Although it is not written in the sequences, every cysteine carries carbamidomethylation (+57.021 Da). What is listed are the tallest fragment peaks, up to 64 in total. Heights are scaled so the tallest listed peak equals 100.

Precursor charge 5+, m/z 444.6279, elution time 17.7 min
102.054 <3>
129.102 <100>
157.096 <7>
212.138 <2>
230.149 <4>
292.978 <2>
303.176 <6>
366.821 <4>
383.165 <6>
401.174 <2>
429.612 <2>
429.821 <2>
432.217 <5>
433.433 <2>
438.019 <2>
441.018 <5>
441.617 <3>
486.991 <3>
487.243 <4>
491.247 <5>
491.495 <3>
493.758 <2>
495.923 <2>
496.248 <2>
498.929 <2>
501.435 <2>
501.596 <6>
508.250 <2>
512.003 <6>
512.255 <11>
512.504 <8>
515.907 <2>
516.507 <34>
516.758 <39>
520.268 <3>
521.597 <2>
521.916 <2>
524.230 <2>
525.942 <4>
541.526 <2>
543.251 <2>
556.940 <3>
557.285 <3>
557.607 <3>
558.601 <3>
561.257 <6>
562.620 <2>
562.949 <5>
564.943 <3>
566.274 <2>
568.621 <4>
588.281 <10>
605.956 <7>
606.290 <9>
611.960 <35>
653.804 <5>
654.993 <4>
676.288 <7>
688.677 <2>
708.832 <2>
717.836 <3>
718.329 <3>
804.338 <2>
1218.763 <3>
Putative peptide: GVTKAAEKQMKDKQDEEQR
Reliability: 0.99
PTMs: none | Formula: C90H155N29O34S | Monoisotopic mass: 2218.1012 Da | Precursor mass error: +0.9 ppm | Intensity explained: 47% | Bond coverage: 12 of 18 | Protein: Calreticulin (CALR, P27797) | Protein positions: 348-366 | Measured neutral mass: 2218.103 Da | Order not fixed by the main ion series: G1-V2, T3-K4, A5-E7, D12-K13, Q18-R19
Explained peaks: immonium E = 102.054, a2 = 129.102, b2 = 157.096, a3 = 230.149, y2 = 303.176, y3 = 432.217, p-H2O^5 = 441.018, y12+++ = 521.597, y8++ = 524.230, y4-H2O = 543.251, y4 = 561.257, y9++ = 588.281, y15+++ = 611.960, y10++ = 653.804, y5 = 676.288, y11-H2O++ = 708.832, y11++ = 717.836, y6 = 804.338

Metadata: The sample was taken from Homo sapiens. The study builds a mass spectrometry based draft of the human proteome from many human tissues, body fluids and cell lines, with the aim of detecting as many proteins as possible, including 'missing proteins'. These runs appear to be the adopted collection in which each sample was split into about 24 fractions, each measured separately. Fragmentation mode: HCD.